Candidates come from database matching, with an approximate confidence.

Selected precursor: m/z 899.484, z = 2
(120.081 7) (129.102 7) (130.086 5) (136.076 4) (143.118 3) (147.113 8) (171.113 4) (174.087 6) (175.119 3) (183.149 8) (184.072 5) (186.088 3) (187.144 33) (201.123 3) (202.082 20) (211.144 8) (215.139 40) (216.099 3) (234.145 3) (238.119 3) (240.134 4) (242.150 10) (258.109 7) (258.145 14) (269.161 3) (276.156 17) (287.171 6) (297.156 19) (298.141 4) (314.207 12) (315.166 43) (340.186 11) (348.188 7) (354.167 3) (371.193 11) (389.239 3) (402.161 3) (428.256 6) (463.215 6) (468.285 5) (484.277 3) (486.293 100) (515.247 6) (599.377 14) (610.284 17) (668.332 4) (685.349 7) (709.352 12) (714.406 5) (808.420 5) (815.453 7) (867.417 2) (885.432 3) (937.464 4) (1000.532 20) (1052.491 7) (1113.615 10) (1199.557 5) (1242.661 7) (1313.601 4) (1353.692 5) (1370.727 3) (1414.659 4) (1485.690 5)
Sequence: NSILQEIGQTDIPIEK
Certainty: near certain
Molecular formula: C78H132N20O28; Monoisotopic mass: 1796.9520 Da; Share of listed intensity explained: 69%; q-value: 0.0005; Neutral mass: 1796.953 Da; Specificity: one end was not made by the enzyme; Residues the ladder does not order: N1-S2, G8-Q9
Fragment annotation:
147.113  y1
276.156  y2
389.239  y3
486.293  y4
599.377  y5
714.406  y6
815.453  y7
1000.532  y9
1113.615  y10
1242.661  y11
1370.727  y12
202.082  b2
315.166  b3
428.256  b4
685.349  b6
129.102  y1-H2O
130.086  y1-NH3
258.145  y2-H2O
468.285  y4-H2O
1353.692  y12-NH3
184.072  b2-H2O
297.156  b3-H2O
298.141  b3-NH3
668.332  b6-NH3
174.087  a2
287.171  a3
143.118  int IG-CO
171.113  int IG
183.149  int IP-CO
186.088  int GQ
201.123  int SI
211.144  int IP
242.150  int LQ
258.109  int QE
314.207  int SIL
340.186  int PIE
371.193  int LQE
402.161  int GQTD
484.277  int ILQE

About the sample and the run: The study covers Spodoptera frugiperda and Trichoplusia ni. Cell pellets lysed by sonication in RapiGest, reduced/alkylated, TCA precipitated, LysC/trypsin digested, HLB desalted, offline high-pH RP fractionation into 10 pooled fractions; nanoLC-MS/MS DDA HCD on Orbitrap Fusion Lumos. Sample conditions: strain: Sf21; material: cells; extract: tryptic peptides, high pH reversed-phase prefractionated; method: MaxQuant Andromeda peak list, HCD FTMS. Proteins were subjected to digestion with trypsin. The software merged each recognised isotope cluster into one peak at charge 1.